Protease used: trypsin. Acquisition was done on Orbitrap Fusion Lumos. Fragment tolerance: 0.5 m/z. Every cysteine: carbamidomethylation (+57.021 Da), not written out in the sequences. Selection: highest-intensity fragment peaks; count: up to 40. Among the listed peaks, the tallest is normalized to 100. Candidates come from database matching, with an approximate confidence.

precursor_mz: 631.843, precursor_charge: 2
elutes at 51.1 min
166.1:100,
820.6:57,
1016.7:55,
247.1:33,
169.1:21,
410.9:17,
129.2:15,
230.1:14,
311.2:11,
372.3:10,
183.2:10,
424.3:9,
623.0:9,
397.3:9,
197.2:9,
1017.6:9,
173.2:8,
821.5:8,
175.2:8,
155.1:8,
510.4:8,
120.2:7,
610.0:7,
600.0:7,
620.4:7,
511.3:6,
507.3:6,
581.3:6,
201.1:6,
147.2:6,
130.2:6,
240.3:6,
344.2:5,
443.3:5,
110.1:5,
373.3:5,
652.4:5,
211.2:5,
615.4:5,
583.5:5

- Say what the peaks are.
  y8 = 820.6; y10 = 1016.7; b2 = 247.1; y8 2+ = 410.9; y1-H2O = 129.2; b2-NH3 = 230.1; parent-H2O 2+ = 623.0; y3 = 397.3; y10 M+1 = 1017.6; y8 M+1 = 821.5; y4 = 510.4; y5 = 581.3; y1 = 147.2; b3 = 344.2; b4 = 443.3; y6 = 652.4; a6 = 583.5

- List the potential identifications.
  1) VM[Oxidation]PVPAAALSYK 0.99

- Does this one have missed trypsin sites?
  Missed sites: 0.

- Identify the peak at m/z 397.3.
  Peak at m/z 397.3, assigned y3: the last 3 residues (SYK), charge 1+.

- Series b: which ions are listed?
  b2, b3 and b4.